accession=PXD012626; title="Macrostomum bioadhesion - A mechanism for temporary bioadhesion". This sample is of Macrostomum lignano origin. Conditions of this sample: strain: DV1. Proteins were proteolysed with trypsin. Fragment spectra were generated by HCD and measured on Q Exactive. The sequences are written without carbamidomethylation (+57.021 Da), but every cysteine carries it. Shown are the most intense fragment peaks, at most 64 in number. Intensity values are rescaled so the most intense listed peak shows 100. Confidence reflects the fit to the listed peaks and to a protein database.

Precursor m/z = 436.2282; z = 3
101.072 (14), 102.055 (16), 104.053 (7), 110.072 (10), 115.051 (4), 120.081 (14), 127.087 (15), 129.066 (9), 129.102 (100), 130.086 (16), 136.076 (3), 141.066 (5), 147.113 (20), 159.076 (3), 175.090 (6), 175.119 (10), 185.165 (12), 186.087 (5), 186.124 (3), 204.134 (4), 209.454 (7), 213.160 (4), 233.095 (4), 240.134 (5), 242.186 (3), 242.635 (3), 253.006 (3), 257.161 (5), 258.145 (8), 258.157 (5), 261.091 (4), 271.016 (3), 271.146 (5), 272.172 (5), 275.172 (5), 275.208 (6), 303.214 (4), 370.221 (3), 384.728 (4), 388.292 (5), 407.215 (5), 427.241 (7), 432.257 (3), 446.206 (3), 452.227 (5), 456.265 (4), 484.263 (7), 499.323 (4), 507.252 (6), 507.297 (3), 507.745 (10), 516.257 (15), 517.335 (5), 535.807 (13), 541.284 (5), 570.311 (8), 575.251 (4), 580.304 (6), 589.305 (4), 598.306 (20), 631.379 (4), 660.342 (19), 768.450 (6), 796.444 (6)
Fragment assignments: 102.06: Imm-E, 104.05: Imm-M, 129.10: y(1)-H2O, 130.09: y(1)-NH3, 147.11: y(1), 275.21: y(2), 388.29: y(3), 446.21: b(4), 499.32: y(4)-H2O, 517.34: y(4), 575.25: b(5), 631.38: y(5)
Top hit: KMEGETNELKK
Confidence: 0.90
Modifications: none | Formula: C54H95N15O20S | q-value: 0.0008 | Neutral mass: 1305.663 Da | Residues the ladder does not order: K1-G4